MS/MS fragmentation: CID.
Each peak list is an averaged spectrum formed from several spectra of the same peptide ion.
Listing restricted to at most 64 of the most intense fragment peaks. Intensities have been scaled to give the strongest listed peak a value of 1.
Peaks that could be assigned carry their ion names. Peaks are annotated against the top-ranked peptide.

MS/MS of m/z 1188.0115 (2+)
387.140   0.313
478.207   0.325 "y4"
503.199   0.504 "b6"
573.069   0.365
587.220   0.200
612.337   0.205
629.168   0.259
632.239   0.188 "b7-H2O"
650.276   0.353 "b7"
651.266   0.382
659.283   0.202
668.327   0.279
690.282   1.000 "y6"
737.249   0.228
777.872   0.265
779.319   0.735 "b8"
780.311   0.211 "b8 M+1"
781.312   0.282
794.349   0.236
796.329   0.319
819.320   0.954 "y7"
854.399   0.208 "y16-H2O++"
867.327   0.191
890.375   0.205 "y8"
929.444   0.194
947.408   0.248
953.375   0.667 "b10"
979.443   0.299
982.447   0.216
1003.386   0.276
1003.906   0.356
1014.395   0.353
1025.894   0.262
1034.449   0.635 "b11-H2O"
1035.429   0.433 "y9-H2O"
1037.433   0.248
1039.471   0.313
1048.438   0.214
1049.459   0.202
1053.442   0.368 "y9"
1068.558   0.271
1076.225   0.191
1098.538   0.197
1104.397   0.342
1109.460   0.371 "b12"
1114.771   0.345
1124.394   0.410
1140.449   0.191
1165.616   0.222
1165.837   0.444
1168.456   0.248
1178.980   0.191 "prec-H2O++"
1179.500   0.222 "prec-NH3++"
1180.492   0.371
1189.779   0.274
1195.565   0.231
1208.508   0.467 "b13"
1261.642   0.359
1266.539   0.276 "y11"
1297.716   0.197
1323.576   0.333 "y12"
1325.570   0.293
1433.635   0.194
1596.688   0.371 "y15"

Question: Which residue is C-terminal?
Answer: Lysine (K)

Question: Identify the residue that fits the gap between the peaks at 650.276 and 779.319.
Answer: Peak-to-peak difference 129.043; matches glutamate (E), residue mass 129.043.

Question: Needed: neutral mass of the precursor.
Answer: Result 2374.008 Da; calc: (m/z − 1.00728) × 2.

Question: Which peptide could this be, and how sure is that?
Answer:
* AASDSAFESSVGVNYAEPDDSEK (confident, 99%)

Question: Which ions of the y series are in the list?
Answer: y4, y6, y7, y8, y9, y11, y12 and y15.

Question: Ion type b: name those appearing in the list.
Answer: b6, b7, b8, b10, b12 and b13.

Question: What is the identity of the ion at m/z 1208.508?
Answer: m/z 1208.508: b13, the first 13 residues (AASDSAFESSVGV), charge 1+.